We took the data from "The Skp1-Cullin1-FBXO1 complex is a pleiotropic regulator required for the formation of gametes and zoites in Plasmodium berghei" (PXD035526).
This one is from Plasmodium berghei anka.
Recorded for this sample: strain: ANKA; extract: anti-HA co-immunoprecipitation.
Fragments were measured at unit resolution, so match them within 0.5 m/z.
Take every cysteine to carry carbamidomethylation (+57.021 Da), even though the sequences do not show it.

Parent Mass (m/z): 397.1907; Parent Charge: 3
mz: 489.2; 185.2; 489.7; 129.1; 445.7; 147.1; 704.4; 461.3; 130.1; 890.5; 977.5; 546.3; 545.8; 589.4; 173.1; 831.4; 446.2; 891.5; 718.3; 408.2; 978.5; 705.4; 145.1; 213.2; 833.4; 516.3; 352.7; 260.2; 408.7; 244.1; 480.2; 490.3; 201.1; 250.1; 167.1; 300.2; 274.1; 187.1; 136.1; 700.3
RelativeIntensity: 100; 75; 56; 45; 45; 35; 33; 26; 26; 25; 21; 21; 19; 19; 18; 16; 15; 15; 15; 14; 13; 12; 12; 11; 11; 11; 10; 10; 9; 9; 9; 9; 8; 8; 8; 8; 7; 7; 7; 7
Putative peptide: KN(+0.98)T(+79.97)YIN(+0.98)NLK
Confidence: moderate
Also possible: KN(+0.98)T(+79.97)YINN(+0.98)LK, very low; KN(+0.98)TY(+79.97)IN(+0.98)NLK, very low
Precursor neutral mass: 1188.550 Da
Marked peaks (top candidate):
mz,ion
147.1,y1
260.2,y2
489.2,y4
244.1,b2
213.2,b3^2
408.7,b6^2
129.1,y1-H2O
718.3,b6-H3PO4
136.1,Imm-Y